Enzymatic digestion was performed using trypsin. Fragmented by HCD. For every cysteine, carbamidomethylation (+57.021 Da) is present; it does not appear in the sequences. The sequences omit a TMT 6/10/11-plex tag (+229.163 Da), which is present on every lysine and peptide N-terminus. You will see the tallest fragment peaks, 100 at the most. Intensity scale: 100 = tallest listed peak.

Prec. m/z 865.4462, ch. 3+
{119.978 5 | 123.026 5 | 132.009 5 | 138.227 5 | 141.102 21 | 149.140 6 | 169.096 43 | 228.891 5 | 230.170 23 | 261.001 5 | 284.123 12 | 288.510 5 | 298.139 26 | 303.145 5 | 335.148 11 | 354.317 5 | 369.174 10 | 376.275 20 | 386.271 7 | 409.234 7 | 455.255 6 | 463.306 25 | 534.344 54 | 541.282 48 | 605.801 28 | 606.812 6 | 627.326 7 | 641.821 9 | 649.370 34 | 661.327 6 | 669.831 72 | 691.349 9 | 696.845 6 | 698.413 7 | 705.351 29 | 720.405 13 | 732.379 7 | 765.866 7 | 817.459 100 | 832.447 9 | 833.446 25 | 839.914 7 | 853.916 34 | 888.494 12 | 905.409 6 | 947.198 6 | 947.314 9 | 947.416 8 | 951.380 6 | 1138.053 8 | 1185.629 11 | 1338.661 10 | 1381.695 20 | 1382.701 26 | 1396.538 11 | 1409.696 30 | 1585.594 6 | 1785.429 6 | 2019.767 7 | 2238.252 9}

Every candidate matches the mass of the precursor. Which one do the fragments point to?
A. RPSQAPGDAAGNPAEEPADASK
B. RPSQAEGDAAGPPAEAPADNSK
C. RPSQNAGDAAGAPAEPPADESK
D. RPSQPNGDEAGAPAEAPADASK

Answer: D (RPSQPNGDEAGAPAEAPADASK).

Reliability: 99%
Annotation: AP-CO internal (141.102), AP internal (169.096), whole tag (230.170), PAD internal (284.123), PAE internal (298.139), APAE internal (369.174), y1 (376.275), b1 (386.271), y6^2 (409.234), b6^2 (455.255), y2 (463.306), y3 (534.344), b8^2 (541.282), b9^2 (605.801), y4 (649.370), b11^2 (669.831), b4 (698.413), b12^2 (705.351), y5 (720.405), y6 (817.459), b15^2 (853.916), y7 (888.494), y10 (1185.629), b11 (1338.661), a12 (1381.695), a12 M+1 (1382.701), b12 (1409.696)